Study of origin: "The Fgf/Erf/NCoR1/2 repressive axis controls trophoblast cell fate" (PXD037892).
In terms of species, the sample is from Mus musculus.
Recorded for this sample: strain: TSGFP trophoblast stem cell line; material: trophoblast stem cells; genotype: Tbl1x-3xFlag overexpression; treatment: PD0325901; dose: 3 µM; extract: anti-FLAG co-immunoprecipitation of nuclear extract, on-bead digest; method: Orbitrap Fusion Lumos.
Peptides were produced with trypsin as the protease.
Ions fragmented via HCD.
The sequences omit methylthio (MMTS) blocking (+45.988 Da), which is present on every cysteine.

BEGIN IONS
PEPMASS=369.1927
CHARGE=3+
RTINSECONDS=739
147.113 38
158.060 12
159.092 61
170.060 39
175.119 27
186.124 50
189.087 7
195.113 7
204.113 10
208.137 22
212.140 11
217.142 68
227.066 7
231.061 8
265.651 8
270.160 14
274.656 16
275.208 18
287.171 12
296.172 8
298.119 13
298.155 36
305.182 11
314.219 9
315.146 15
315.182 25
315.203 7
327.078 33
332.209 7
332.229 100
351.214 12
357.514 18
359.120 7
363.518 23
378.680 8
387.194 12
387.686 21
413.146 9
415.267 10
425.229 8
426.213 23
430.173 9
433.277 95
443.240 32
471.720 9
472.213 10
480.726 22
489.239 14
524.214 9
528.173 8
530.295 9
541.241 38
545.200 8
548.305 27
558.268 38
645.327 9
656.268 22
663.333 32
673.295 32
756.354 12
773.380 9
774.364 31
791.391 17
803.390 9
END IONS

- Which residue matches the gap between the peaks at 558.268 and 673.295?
  For a gap of 115.027, the match is aspartate (D), with residue mass 115.027.

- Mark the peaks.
  147.11 y1
275.21 y2
332.23 y3
433.28 y4
217.14 y4^2
548.31 y5
274.66 y5^2
663.33 y6
791.39 y7
489.24 y8^2
315.18 b2
443.24 b3
558.27 b4
673.30 b5
314.22 y3-H2O
315.20 y3-NH3
415.27 y4-H2O
208.14 y4-H2O^2
530.30 y5-H2O
265.65 y5-H2O^2
645.33 y6-H2O
773.38 y7-H2O
774.36 y7-NH3
387.19 y7-H2O^2
387.69 y7-NH3^2
480.73 y8-NH3^2
298.16 b2-NH3
425.23 b3-H2O
426.21 b3-NH3
541.24 b4-NH3
656.27 b5-NH3
471.72 b8-NH3^2
363.52 prec-NH3^3
186.12 int GK
231.06 int DD
287.17 int TGK
315.15 int WQ
359.12 int QDD
430.17 int WQD
545.20 int WQDD
159.09 immonium W

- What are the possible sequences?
  KWQDDTGKK
Certainty: confident

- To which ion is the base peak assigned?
  m/z 332.229 is assigned as y3, that is, the last 3 residues (GKK), charge 1+.

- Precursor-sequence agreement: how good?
  From the calculated m/z, 369.1927, an error of -0.1 ppm follows.

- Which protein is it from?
  Large ribosomal subunit protein uL3 (Rpl3, P27659), residues 136 to 144.